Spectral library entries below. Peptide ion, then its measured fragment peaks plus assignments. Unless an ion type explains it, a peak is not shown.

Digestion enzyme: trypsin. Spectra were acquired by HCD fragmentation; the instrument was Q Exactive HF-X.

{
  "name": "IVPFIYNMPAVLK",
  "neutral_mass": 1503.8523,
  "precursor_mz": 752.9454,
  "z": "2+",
  "mz": [104.055,120.083,129.104,130.088,136.077,147.115,185.168,213.163,260.201,268.168,300.142,358.217,381.256,521.281,527.363,646.867,658.409,766.368,772.450,935.514,1048.602,1195.671,1292.725],
  "intensity": [7,45,14,8,12,23,57,22,24,9,39,50,6,7,49,90,20,10,34,100,68,22,26],
  "ann": ["M immonium","F immonium","y(1)-H2O","y(1)-NH3","Y immonium","y(1)","a(2)","b(2)","y(2)","PAV internal","MPA internal","PFI internal","PAVL internal","PFIY internal","y(5)","y(11)^2+","y(6)","PFIYNM internal","y(7)","y(8)","y(9)","y(10)","y(11)"]
}
Assignment confidence: 0.99

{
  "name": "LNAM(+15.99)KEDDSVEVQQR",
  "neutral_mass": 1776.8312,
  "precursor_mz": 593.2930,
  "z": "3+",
  "mz": [102.057,158.094,175.122,200.142,211.110,228.137,265.661,286.155,299.176,303.181,414.216,429.187,431.242,446.211,501.720,510.723,530.312,641.345,642.336,659.356,666.835,743.866,758.435,775.871,800.899,818.392,824.386,832.894,845.463,933.409,960.490,1002.440,1020.438,1075.518,1204.564],
  "intensity": [8,4,16,6,12,23,5,4,6,21,7,5,37,4,8,6,52,9,5,100,5,6,15,10,6,4,4,10,11,4,6,9,12,8,6],
  "ann": ["E immonium","y(1)-NH3","y(1)","a(2)","b(2)-NH3","b(2)","y(4)^2+","y(2)-NH3","b(3)","y(2)","y(3)-NH3","b(4)-NH3","y(3)","b(4)","b(9)-H2O^2+","b(9)^2+","y(4)","y(5)-H2O","y(5)-NH3","y(5)","y(11)^2+","y(13)-CH4SO^2+","y(6)","y(13)^2+","y(14)-CH4SO^2+","b(7)","y(14)-NH3^2+","y(14)^2+","y(7)","b(8)","y(8)","b(9)-H2O","b(9)","y(9)","y(10)"]
}
Assignment confidence: 0.99